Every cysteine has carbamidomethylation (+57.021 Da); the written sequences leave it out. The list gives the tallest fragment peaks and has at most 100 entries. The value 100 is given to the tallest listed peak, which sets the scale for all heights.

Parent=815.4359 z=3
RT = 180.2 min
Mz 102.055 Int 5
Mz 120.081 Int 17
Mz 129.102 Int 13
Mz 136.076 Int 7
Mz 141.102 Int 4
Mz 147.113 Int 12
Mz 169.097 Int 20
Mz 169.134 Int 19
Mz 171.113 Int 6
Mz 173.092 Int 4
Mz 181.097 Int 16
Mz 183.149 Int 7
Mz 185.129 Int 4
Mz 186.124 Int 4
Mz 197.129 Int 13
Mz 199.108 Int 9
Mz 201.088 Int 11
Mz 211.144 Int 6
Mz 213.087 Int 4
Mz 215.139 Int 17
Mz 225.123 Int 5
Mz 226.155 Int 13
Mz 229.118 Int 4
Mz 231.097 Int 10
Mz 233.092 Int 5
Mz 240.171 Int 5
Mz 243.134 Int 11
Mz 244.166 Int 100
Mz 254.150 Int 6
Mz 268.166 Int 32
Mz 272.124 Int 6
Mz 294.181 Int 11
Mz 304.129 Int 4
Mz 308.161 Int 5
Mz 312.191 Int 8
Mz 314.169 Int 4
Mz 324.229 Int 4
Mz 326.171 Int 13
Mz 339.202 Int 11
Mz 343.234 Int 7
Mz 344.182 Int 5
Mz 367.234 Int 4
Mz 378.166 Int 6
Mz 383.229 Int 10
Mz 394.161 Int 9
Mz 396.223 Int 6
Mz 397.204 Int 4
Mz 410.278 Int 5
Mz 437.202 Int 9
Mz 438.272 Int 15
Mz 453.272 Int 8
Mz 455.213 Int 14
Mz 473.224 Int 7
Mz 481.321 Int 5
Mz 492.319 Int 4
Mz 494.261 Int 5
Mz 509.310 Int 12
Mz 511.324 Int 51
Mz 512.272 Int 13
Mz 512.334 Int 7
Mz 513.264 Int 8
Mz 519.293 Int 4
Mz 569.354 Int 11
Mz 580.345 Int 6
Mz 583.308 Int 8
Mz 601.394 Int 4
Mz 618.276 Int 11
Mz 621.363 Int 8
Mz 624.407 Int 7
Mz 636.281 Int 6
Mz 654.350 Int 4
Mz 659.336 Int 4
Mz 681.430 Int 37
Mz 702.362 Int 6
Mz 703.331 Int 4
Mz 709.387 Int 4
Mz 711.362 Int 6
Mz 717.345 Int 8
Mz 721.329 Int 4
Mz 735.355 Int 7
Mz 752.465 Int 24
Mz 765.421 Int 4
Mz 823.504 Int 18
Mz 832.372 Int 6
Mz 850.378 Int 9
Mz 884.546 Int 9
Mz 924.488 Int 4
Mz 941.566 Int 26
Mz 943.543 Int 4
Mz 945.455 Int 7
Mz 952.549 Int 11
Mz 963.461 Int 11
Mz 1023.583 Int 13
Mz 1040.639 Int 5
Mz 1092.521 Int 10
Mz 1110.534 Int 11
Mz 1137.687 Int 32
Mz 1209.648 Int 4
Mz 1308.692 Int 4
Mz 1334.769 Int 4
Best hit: ELTEYVDLFPTLAEAAGLPAVPK [99%]
Modified residues: none
Calculated mass: 2443.2886 Da
Matched intensity: 72%
Backbone bonds with an ion: 17 of 22
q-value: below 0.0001
Measured neutral mass: 2443.286 Da
Order not fixed by the main ion series: E1-L2, Y5-V6, P10-L12, P19-A20
Fragment ions:
102.06	a1
120.08	immonium F
129.10	y1-H2O
136.08	immonium Y
141.10	int PA-CO
147.11	y1
169.10	int PA
169.13	int VP-CO
171.11	int GL
173.09	int AE-CO
181.10	int PT-H2O
183.15	int LP-CO
185.13	int LA
197.13	int VP
199.11	int PT
201.09	int AE
211.14	int LP
213.09	int TE-H2O
215.14	a2
225.12	b2-H2O
226.16	y2-H2O
229.12	int DL
231.10	int TE
243.13	b2
244.17	y2
268.17	int GLP
272.12	int AEA
294.18	int PTL-H2O
312.19	int PTL
314.17	int LAE
326.17	b3-H2O
339.20	int AGLP
343.23	y3
344.18	b3
378.17	int YVD
383.23	int PTLA
394.16	int TEY
455.21	b4-H2O
473.22	b4
511.32	y5
512.27	int PTLAE
583.31	int PTLAEA
618.28	b5-H2O
624.41	y6
681.43	y7
717.35	b6-H2O
735.36	b6
752.47	y8
823.50	y9
832.37	b7-H2O
850.38	b7
945.46	b8-H2O
952.55	y10
963.46	b8
1023.58	y11
1092.52	b9-H2O
1110.53	b9
1334.77	y14

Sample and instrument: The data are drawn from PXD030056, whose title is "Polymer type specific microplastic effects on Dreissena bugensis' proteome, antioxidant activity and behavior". The sample comes from Dreissena rostriformis bugensis. Conditions of this sample: material: digestive gland. Peptides were generated by digestion with trypsin. MS/MS acquired on Q Exactive HF-X.